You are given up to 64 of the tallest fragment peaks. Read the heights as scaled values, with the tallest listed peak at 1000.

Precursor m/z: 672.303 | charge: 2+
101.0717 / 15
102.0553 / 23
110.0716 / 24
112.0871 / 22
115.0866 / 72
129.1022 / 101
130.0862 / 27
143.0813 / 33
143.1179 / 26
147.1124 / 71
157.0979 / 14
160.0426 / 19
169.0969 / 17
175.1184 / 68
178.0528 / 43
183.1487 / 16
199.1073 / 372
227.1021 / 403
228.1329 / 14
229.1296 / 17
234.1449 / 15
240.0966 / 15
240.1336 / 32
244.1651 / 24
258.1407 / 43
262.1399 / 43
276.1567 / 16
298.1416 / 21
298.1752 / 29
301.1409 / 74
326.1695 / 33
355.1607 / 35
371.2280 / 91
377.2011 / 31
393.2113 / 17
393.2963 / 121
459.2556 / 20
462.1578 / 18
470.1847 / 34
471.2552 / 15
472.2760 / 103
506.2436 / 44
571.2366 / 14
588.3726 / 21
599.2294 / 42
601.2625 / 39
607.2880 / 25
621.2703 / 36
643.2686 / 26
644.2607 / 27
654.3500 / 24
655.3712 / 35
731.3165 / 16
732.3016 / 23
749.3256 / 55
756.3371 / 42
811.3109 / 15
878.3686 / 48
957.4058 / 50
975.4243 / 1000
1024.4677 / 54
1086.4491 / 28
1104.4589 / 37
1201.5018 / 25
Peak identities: 975.42 [y_8], 227.10 [int(PE)], 199.11 [int(PE-CO)], 129.10 [y_1-H2O], 115.09 [a_2], 147.11 [y_1], 749.33 [y_6], 957.41 [y_8-H2O], 878.37 [y_7], 506.24 [y_4], 258.14 [y_2-H2O], 599.23 [int(PEQDE)], 601.26 [y_10++], 1104.46 [y_9], 621.27 [y_5], 355.16 [int(PEQ)], 470.18 [int(PEQD)], 143.08 [b_2], 240.13 [b_3], 377.20 [y_3], 1086.45 [y_9-H2O], 130.09 [y_1-NH3], 102.06 [imm(E)], 732.30 [y_6-NH3], 169.10 [int(AP)], 731.32 [y_6-H2O], 276.16 [y_2], 101.07 [imm(Q)]
Proposed peptide: AAPEPEQDETEK
Conf.: 99%
Calculated monoisotopic mass: 1342.5889 Da
Matched intensity: 69%
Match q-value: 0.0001
Precursor neutral mass: 1342.591 Da
Order not shown by the fragments: none

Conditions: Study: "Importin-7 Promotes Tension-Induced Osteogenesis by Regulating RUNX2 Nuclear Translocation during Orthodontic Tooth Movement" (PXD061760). The sample analysed here came from Rattus norvegicus. Recorded for this sample: material: bone marrow mesenchymal stem cells (lysate); pull-down: IgG control; extract: immunoprecipitate. Enzyme used for proteolysis: trypsin. Measured on Q Exactive. Processing: isotope clusters collapsed and converted to charge 1; other peaks left as measured.